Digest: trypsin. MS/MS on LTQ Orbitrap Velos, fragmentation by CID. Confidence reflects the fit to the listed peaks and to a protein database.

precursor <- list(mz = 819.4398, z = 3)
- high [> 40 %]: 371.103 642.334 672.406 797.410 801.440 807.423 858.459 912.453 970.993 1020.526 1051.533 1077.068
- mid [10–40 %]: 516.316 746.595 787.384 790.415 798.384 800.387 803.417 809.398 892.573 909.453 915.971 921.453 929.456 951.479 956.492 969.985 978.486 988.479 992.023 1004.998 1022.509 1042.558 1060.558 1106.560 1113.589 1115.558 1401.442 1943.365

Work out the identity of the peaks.
516.316  y4
672.406  y6
801.440  y7
858.459  y8
1060.558  y10
1051.533  y19^2
1115.558  y20^2
642.334  b11^2
921.453  b17^2
970.993  b18^2
1020.526  b19^2
1077.068  b20^2
1042.558  y10-H2O
1106.560  y20-H2O^2
912.453  b17-H2O^2

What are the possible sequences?
LLQYSDALEHLLTTGQ[Deamidated]GVVLER, almost certain, 99%